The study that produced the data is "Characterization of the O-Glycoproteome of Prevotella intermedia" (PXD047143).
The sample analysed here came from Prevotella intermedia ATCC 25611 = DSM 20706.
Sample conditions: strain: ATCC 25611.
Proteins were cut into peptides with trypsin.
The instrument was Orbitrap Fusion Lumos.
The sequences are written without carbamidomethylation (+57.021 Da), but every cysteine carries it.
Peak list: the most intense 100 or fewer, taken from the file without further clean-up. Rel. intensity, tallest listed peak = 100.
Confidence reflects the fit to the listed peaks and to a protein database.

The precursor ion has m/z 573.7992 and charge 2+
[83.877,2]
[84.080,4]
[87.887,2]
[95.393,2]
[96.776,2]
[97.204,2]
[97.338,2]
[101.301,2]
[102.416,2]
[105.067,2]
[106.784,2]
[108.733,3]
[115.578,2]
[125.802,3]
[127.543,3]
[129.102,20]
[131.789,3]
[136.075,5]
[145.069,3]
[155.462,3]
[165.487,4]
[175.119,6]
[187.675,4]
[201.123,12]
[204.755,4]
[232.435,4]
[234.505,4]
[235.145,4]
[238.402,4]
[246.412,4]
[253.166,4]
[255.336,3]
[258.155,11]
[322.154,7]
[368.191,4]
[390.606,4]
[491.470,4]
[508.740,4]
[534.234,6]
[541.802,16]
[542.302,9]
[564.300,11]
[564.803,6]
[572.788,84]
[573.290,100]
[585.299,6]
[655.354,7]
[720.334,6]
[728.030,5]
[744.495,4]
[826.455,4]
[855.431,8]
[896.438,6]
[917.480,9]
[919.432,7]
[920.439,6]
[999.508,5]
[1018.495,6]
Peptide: KVAQSVPDM(ox)R [good, 90%]
Mods: oxidation on M9
Error: -2.1 ppm
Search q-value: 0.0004
From protein: tRNA-2-methylthio-N(6)-dimethylallyladenosine synthase (miaB, A0A2D3LI31)
Position in protein: 246-255
Organism: Prevotella intermedia
Neutral mass: 1145.584 Da
Stretches of unproven order: A3-Q4, S5-V6, P7-D8
Annotated peaks: 84.080 is immonium K-NH3, 175.119 is y1, 258.155 is y2-CH4SO, 322.154 is y2, 534.234 is y4, 541.802 is precursor-CH4SO 2+, 542.302 is precursor-CH4SO 2+ M+1, 720.334 is y6, 855.431 is y8-CH4SO, 919.432 is y8, 920.439 is y8 M+1, 1018.495 is y9